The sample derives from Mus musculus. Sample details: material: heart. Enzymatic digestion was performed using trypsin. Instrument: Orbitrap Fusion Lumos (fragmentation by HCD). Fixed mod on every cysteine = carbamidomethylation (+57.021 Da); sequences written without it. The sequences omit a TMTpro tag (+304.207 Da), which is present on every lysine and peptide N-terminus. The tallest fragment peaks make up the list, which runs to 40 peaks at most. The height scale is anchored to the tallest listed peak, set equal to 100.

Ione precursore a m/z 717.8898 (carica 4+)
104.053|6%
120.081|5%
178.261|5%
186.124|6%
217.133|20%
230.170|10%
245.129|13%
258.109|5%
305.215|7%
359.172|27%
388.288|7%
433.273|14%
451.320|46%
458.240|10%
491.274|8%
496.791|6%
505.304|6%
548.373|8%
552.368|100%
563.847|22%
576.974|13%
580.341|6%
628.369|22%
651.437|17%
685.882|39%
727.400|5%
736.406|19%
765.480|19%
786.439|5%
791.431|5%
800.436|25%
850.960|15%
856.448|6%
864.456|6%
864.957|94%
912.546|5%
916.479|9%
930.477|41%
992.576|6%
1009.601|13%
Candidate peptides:
* QFNKEDTQEMPFNVTK (confidence 99%)
Mods: only the fixed ones
Theoretical neutral mass: 2867.5309 Da
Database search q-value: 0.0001
Precursor neutral mass: 2867.530 Da
Fragment matches: y2 = 552.368; b9 2+ = 864.957; y1 = 451.320; b10 2+ = 930.477; b6 2+ = 685.882; internal-PFN = 359.172; b8 2+ = 800.436; b4 2+ = 563.847; b5 2+ = 628.369; internal-PF-CO = 217.133; b7 2+ = 736.406; y4 = 765.480; y3 = 651.437; b1 = 433.273; y6 = 1009.601; internal-PF = 245.129; internal-PFNV = 458.240; tag ion = 305.215; y6 2+ = 505.304; b9-NH3 2+ = 856.448; y6-NH3 = 992.576; b2 = 580.341; Imm-M = 104.053; y6-NH3 2+ = 496.791; y5 = 912.546; b7-H2O 2+ = 727.400; Imm-F = 120.081; internal-QE = 258.109; b8-H2O 2+ = 791.431